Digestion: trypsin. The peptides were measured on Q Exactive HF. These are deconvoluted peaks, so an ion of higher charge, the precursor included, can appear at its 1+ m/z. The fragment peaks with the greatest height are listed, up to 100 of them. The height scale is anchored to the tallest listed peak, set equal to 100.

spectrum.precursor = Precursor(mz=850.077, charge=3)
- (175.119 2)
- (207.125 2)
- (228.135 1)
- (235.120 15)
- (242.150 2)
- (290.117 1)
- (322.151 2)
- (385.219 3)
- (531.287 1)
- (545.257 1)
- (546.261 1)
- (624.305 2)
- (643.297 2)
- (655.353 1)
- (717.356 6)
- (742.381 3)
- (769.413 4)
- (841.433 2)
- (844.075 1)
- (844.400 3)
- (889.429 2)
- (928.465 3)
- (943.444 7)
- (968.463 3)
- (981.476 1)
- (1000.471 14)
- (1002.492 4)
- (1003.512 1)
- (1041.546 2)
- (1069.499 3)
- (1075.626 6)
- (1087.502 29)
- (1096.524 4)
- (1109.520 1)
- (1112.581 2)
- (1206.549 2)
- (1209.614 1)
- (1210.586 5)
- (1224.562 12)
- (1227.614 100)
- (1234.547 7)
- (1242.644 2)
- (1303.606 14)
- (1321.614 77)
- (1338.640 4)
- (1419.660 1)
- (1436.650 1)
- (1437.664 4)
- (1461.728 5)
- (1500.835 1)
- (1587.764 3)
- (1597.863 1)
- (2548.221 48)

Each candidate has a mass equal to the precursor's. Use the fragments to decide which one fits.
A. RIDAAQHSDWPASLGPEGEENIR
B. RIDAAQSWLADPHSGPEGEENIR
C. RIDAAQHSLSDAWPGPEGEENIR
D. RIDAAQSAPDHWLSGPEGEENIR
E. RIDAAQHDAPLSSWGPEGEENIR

Answer: B, RIDAAQSWLADPHSGPEGEENIR. The b and y ion matches total 7 for A, 17 for B, 7 for C, 10 for D and 7 for E.

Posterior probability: 99%
Fragment ions: b11 at 1227.614 | y12 at 1321.614 | parent at 2548.221 | y10 at 1087.502 | internal PH at 235.120 | y12-H2O at 1303.606 | y9 at 1000.471 | y11 at 1224.562 | y8 at 943.444 | y6 at 717.356 | b11-NH3 at 1210.586 | b13 at 1461.728 | b8 at 928.465 | y10-H2O at 1069.499 | b15-H2O at 1587.764 | b3 at 385.219 | parent-NH3+++ at 844.400 | b7 at 742.381 | internal PH-CO at 207.125 | internal PHS at 322.151 | y5-NH3 at 643.297 | b10 at 1112.581 | y1 at 175.119 | y11-H2O at 1206.549 | b9 at 1041.546 | b6 at 655.353 | y4 at 531.287 | internal NI at 228.135 | b11-H2O at 1209.614 | parent-H2O+++ at 844.075 | y13 at 1436.650